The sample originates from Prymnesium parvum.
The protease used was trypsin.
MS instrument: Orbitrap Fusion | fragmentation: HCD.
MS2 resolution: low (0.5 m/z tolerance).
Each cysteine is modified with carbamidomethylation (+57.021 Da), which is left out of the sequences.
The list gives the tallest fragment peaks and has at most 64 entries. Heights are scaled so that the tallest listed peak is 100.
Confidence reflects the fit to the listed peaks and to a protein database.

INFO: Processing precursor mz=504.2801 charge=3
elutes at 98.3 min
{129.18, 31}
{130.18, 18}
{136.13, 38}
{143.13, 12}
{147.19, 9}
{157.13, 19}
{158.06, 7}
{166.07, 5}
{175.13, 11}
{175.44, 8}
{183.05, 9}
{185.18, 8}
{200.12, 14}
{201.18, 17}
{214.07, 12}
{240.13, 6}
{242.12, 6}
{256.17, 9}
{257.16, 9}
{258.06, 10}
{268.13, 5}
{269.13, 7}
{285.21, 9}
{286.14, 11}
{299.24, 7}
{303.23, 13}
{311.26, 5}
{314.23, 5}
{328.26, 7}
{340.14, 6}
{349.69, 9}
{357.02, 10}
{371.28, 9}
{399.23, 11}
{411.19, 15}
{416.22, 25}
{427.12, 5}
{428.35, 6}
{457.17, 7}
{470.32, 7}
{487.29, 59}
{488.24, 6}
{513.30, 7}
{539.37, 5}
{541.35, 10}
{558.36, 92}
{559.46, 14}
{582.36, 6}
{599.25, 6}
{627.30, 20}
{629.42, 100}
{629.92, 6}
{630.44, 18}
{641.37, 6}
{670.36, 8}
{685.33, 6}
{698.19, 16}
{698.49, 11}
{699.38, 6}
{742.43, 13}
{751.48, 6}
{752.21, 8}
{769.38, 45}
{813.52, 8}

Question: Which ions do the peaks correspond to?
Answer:
157.13: y1-H2O
175.13: y1
183.05: b2-NH3
200.12: b2
285.21: y2-H2O
286.14: y2-NH3
303.23: y2
328.26: b3
349.69: b7²⁺
399.23: y3-NH3
416.22: y3
457.17: b4
487.29: y4
488.24: y4 13C
541.35: y5-NH3
558.36: y5
559.46: y5 13C
627.30: b6
629.42: y6
698.49: b7
699.38: b7 13C
742.43: y7
769.38: b8
813.52: y8

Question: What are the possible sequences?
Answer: AQQEVAAALAAALQR 0.99

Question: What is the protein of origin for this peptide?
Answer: Myosin motor domain-containing protein (AB1Y20_008631, A0AB34IR19), residues 906 to 920.

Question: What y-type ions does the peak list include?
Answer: y1, y2, y3, y4, y5, y6, y7 and y8.